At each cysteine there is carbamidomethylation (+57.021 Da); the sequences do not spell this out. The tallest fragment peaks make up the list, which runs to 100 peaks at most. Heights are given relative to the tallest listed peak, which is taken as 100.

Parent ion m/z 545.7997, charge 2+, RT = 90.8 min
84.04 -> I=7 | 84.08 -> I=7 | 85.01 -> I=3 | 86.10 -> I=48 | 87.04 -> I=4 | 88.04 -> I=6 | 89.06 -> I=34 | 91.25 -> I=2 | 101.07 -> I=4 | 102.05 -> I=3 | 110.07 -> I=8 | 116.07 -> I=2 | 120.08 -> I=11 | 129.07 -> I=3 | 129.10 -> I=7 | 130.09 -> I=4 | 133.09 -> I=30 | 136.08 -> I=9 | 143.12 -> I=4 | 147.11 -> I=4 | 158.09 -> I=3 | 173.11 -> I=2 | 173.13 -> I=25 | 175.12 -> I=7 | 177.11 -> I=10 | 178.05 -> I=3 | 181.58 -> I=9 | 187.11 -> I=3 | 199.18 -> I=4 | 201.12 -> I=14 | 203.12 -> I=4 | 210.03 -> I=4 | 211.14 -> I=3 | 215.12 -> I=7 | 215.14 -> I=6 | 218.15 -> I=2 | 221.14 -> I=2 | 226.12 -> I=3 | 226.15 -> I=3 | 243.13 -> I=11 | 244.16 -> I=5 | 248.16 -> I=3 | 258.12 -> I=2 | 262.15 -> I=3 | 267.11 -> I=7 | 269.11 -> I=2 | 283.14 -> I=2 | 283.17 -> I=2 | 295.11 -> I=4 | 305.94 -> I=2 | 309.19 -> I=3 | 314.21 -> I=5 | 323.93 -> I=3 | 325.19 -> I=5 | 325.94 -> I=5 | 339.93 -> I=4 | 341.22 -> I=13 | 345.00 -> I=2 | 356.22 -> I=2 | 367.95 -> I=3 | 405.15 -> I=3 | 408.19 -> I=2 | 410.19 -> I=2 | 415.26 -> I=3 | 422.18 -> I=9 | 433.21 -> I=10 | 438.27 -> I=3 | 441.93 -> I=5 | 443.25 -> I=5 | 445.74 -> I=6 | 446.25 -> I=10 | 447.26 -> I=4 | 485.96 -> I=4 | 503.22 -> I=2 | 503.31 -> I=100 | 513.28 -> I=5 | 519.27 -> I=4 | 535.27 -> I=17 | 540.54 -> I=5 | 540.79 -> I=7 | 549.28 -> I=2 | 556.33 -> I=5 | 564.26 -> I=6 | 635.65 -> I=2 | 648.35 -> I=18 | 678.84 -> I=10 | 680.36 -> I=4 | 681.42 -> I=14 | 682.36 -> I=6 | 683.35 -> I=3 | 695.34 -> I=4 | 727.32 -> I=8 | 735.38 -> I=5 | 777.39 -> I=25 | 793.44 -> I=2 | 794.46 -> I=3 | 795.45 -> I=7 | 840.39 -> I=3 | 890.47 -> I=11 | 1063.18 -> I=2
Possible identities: {"SLIEIICSR": "almost certain"}
Modified residues: only the fixed ones | Molecular formula: C46H83N13O15S | Calculated monoisotopic mass: 1089.5852 Da | Precursor mass error: -0.4 ppm | Bonds covered: 7 of 8 | Stretches of unproven order: S1-L2
Peak annotations:
y1 175.12
y2 262.15
y3 422.18
y4 535.27
y5 648.35
y6 777.39
y7 890.47
y7++ 445.74
b2 201.12
b3 314.21
b4 443.25
b5 556.33
y1-NH3 158.09
y3-NH3 405.15
a2 173.13
a4 415.26
int. LIE 356.22
Imm-E-H2O 84.04
Imm-L/I 86.10
Imm-E 102.05

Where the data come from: The sample analysed here came from Homo sapiens. Sample conditions: material: sural nerve tissue, fresh frozen; extract: RIPA buffer then 8 M urea, Bullet Blender; dose: 600 µg tissue. Cleavage enzyme: trypsin. Measured on Orbitrap Eclipse (HCD).